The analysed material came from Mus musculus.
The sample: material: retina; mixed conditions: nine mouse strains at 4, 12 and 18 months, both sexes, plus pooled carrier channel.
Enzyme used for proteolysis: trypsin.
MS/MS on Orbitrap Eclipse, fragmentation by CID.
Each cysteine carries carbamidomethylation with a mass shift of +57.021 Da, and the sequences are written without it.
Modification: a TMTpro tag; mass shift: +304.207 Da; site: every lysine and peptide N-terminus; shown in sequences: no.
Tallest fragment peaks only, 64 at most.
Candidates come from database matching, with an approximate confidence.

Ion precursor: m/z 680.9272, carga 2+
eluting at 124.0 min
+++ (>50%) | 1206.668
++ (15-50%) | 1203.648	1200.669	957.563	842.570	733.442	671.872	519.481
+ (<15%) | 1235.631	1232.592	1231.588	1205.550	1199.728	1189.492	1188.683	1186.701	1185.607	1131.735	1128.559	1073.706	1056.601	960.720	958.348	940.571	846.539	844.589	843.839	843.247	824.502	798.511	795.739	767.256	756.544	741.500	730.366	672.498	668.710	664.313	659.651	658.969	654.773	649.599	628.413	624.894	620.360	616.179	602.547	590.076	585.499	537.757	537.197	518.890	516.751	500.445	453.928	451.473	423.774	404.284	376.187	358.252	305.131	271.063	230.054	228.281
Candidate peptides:
* VDTILNLIR | 0.99
Elemental formula: C55[13C]7H110N14[15N]2O17
Monoisotopic mass: 1359.8410 Da
Cleavages seen: 5 of 8
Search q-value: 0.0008
Stretches of unproven order: N6-R9
Fragment assignments: y7 (842.570); y8 (957.563); b4 (733.442); b5 (846.539); b1 (404.284); b7-NH3 (1056.601); b3 (620.360); y5 (628.413); y6 (741.500); y8-NH3 (940.571)